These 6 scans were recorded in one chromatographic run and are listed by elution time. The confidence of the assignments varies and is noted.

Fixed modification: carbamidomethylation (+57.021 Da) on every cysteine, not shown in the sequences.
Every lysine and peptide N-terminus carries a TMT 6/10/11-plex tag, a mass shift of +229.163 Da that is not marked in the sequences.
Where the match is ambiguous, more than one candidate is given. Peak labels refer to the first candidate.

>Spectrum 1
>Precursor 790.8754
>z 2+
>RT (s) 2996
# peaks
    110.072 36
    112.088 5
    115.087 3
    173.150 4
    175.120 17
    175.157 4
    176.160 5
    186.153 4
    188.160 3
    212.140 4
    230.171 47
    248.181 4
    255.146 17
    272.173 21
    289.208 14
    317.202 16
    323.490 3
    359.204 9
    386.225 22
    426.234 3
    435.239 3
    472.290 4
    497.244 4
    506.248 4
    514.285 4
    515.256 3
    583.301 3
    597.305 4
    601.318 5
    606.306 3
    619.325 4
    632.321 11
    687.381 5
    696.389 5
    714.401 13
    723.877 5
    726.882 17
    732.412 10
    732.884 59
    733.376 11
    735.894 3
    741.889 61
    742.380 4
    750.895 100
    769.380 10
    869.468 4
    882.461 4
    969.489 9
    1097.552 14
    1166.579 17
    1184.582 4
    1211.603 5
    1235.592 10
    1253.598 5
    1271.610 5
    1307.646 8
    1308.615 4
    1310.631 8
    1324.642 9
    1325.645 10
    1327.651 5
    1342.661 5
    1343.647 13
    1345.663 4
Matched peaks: 110.072: Imm-H, 112.088: Imm-R-NH3, 175.120: y1, 230.171: whole tag, 255.146: y2-NH3, 272.173: y2, 289.208: a1, 317.202: b1, 359.204: y3, 386.225: b2-H3PO4, 426.234: b6-H3PO4++, 472.290: y4, 506.248: b7-H3PO4++, 514.285: b3-H3PO4, 601.318: b4-H3PO4, 606.306: b9-H3PO4++, 632.321: y5, 714.401: b5-H3PO4, 741.889: precursor-H3PO4++, 769.380: y6, 882.461: y7, 969.489: y8, 1097.552: y9, 1166.579: y10-H3PO4, 1211.603: b9-H3PO4
Shortlist:
1. SS[+79.9663]QSLHCLSPR (95%)
Modifications: phosphorylation on S2
Error: -1.2 ppm
Bonds covered: 10 of 10
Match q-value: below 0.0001

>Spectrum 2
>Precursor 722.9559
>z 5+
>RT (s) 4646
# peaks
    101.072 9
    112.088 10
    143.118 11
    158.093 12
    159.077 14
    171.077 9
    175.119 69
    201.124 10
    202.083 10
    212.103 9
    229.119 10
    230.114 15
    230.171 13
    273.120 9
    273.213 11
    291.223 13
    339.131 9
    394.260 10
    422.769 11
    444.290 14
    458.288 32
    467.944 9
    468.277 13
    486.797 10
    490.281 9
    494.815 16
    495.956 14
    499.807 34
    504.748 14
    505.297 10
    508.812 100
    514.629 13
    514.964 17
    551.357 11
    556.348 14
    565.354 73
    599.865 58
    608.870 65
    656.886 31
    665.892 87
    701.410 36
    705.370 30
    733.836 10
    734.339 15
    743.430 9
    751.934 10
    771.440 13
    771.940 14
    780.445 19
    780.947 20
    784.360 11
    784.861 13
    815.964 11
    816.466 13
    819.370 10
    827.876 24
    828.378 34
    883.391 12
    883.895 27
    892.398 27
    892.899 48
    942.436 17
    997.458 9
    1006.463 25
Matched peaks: 101.072: Imm-Q, 112.088: Imm-R-NH3, 158.093: y1-NH3, 159.077: int(TG), 175.119: y1, 201.124: int(LS), 202.083: int(SN), 212.103: int(GAT-H2O), 229.119: int(VE), 230.114: int(GAT), 230.171: whole tag, 273.120: y2-NH3, 394.260: b3++, 422.769: b4++, 458.288: b5++, 499.807: b6-H2O++, 504.748: y9-H3PO4++, 508.812: b6++, 556.348: b7-H2O++, 565.354: b7++, 599.865: b8-H2O++, 608.870: b8++, 656.886: b9-H2O++, 665.892: b9++, 701.410: b10++, 733.836: y14-H3PO4++, 734.339: y14-H3PO4++ isotope, 751.934: b11++, 771.440: b12-H2O++, 771.940: b12-H2O++ isotope, 780.445: b12++, 780.947: b12++ isotope, 784.360: y15-H3PO4++, 784.861: y15-H3PO4++ isotope, 815.964: b13++, 816.466: b13++ isotope, 827.876: y16-H3PO4++, 828.378: y16-H3PO4++ isotope, 892.398: y17-H3PO4++, 892.899: y17-H3PO4++ isotope
Shortlist:
1. KAEGATLSNATGAVESTSQAGDRGSVS[+79.9663]SYDR (40%)
2. KAEGATLSNATGAVESTSQAGDRGS[+79.9663]VSSYDR (30%)
3. KAEGATLSNATGAVESTSQAGDRGSVSS[+79.9663]YDR (25%)
Same sequence; the site is what is uncertain.

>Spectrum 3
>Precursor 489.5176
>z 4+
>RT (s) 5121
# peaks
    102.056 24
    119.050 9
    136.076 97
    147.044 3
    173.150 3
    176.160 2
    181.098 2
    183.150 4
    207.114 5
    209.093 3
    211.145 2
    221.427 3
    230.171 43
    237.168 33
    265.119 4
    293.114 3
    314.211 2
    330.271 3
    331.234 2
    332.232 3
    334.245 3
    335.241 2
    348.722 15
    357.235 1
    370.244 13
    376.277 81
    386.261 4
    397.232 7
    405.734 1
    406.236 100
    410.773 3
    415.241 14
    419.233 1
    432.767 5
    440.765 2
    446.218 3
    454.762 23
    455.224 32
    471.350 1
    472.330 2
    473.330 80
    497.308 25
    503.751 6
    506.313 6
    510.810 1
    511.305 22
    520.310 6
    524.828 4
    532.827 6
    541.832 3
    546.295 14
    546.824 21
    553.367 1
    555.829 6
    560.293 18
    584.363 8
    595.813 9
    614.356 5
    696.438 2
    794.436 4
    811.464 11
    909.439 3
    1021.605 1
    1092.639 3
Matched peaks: 102.056: Imm-E, 136.076: Imm-Y, 183.150: int(PL-CO), 211.145: int(PL), 230.171: whole tag, 237.168: y2++, 265.119: int(YE-CO), 293.114: int(YE), 314.211: b4++, 348.722: b5-H3PO4++, 376.277: y1, 406.236: b6-H3PO4++, 446.218: b6-H2O++, 454.762: b7-H3PO4++, 455.224: b6++, 473.330: y2, 503.751: b7++, 511.305: b8-H3PO4++, 546.824: b9-H3PO4++, 553.367: b3-NH3, 560.293: b8++, 584.363: y3-H2O, 595.813: b9++, 696.438: b5-H3PO4, 811.464: b6-H3PO4, 909.439: b6, 1021.605: b8-H3PO4, 1092.639: b9-H3PO4
Shortlist:
1. ARIGS[+79.9663]DPLAYEPK (99%)
Modifications: phosphorylation on S5
Error: +4.2 ppm
Bonds covered: 7 of 12
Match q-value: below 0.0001

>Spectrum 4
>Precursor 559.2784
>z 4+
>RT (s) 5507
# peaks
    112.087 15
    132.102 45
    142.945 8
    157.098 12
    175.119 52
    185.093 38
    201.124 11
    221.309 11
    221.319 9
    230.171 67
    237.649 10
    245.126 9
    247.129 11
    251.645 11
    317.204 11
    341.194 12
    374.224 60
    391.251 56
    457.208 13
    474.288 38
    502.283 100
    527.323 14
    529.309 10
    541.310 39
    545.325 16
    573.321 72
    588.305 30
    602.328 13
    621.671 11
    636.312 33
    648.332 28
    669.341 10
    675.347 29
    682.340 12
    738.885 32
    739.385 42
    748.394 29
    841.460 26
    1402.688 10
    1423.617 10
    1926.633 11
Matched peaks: 112.087: Imm-R-NH3, 132.102: y1, 157.098: int(SP-CO), 185.093: int(SP), 230.171: whole tag, 247.129: y2, 317.204: b1, 341.194: int(PSR), 374.224: b2, 457.208: int(PPFD), 474.288: a3, 502.283: b3, 545.325: a4, 573.321: b4, 588.305: y5, 648.332: b11-H3PO4++, 738.885: y13-H3PO4++, 739.385: y13-H3PO4++ isotope, 841.460: y7
Shortlist:
1. SGQASPSRPES[+79.9663]PRPPFDL (80%)
2. SGQASPS[+79.9663]RPESPRPPFDL (15%)
3. SGQAS[+79.9663]PSRPESPRPPFDL (5%)
Same sequence; the site is what is uncertain.

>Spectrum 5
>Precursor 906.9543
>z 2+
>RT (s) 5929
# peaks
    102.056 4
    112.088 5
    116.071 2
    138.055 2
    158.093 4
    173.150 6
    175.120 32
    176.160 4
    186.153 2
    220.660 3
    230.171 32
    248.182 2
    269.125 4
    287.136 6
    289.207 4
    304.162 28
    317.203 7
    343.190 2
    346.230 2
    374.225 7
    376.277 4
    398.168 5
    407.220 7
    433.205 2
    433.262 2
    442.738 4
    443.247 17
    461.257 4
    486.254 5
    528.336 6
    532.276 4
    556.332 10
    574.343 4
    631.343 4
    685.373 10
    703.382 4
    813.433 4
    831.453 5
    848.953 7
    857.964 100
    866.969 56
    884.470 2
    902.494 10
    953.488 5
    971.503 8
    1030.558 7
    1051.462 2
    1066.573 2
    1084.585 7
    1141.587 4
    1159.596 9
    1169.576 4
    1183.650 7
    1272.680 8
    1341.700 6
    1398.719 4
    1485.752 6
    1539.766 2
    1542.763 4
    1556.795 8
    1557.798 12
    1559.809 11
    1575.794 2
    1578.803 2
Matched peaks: 102.056: Imm-E, 112.088: Imm-R-NH3, 158.093: y1-NH3, 175.120: y1, 230.171: whole tag, 287.136: y2-NH3, 289.207: a1, 304.162: y2, 317.203: b1, 346.230: a2, 374.225: b2, 433.205: y3, 443.247: b3-H3PO4, 532.276: y4, 556.332: b4-H3PO4, 631.343: y5, 685.373: b5-H3PO4, 813.433: b6-H3PO4, 831.453: y7, 857.964: precursor-H3PO4++, 884.470: b7-H3PO4, 902.494: y8, 971.503: b8-H3PO4, 1030.558: y9, 1051.462: b8-H2O, 1084.585: b9-H3PO4, 1141.587: y10-H2O, 1159.596: y10, 1183.650: b10-H3PO4, 1272.680: y11, 1341.700: y12-H3PO4, 1398.719: y13-H3PO4
Shortlist:
1. SGS[+79.9663]IEQASLVVEER (99%)
Modifications: phosphorylation on S3
Error: +3.9 ppm
Bonds covered: 12 of 13
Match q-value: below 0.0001

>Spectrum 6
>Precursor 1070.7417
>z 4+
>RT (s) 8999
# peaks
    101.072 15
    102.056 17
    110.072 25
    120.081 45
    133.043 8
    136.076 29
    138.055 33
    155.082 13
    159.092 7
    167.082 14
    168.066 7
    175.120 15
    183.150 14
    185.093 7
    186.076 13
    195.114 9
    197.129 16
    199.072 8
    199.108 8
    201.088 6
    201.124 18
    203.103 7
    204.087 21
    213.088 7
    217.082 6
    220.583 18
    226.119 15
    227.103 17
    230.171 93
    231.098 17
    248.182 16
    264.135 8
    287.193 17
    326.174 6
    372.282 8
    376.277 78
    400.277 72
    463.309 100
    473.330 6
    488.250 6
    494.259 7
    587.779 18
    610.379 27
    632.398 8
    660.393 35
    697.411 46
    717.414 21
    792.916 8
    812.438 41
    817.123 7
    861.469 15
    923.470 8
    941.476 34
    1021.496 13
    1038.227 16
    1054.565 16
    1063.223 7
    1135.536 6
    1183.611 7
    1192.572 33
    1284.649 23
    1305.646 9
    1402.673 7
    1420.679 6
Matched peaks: 102.056: Imm-E, 120.081: Imm-F, 133.043: Imm-C(cam), 136.076: Imm-Y, 185.093: int(TT-H2O), 201.124: int(VT), 203.103: int(TT), 213.088: int(TE-H2O), 230.171: whole tag, 231.098: int(TE), 287.193: b1, 372.282: a2, 376.277: y1, 400.277: b2, 463.309: y2, 610.379: y3, 632.398: a4, 660.393: b4, 697.411: y4, 717.414: b5, 812.438: y5, 861.469: b7, 923.470: y6-H2O, 941.476: y6, 1021.496: b8, 1054.565: y7, 1135.536: b10, 1183.611: y8, 1192.572: b11, 1284.649: y9, 1305.646: b12, 1402.673: b13-H2O, 1420.679: b13
Shortlist:
1. GLPYGGSCGGGIDGGGSS[+79.9663]VTTSGEFSNDITELEDSFSK (20%)
2. GLPYGGSCGGGIDGGGS[+79.9663]SVTTSGEFSNDITELEDSFSK (20%)
3. GLPYGGSCGGGIDGGGSSVTTS[+79.9663]GEFSNDITELEDSFSK (15%)
4. GLPYGGSCGGGIDGGGSSVTTSGEFS[+79.9663]NDITELEDSFSK (15%)
5. another sequence or form (30%)
Same sequence; the site is what is uncertain.

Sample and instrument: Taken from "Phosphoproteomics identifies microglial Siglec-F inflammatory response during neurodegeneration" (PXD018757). This sample is of Mus musculus origin. Experimental condition: method: TMT labelled, phosphopeptide enrichment, LC-MS/MS. The protease used was trypsin. Dissociation method: HCD.